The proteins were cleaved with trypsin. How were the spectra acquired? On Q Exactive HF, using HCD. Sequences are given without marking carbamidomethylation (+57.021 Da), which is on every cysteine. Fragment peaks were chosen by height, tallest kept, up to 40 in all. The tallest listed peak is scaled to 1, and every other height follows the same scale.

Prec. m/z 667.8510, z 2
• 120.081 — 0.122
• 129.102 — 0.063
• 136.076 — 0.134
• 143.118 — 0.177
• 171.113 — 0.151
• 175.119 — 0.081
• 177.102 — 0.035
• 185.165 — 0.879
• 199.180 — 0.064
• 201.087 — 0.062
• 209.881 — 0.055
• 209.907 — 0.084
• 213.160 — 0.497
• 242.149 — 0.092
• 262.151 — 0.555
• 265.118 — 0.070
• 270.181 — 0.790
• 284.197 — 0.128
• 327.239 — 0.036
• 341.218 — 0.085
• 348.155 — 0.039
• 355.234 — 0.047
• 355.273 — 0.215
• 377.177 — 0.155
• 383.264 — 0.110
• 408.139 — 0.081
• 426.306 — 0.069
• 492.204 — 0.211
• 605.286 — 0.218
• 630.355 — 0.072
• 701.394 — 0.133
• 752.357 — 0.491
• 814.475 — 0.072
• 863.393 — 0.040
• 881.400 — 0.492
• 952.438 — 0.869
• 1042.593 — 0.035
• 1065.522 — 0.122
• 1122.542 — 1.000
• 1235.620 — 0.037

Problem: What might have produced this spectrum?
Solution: VLGLAEFLDDSR (near certain, 99%)

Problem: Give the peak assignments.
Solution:
ion	m/z
imm. F	120.081
internal LG-CO	143.118
internal LG	171.113
y1	175.119
a2	185.165
internal AE	201.087
b2	213.160
internal GLA	242.149
y2	262.151
b3	270.181
internal LGL	284.197
internal AEF	348.155
internal LGLA	355.234
a4	355.273
y3	377.177
b4	383.264
y4	492.204
y5	605.286
y6	752.357
y7-H2O	863.393
y7	881.400
y8	952.438
y9	1065.522
y10	1122.542
y11	1235.620
Likely also present: YEDLLAAIEAAR, 2+, precursor 667.85. Ions: b3 408.139, y6 630.355, y7 701.394, y8 814.475, y10 1042.593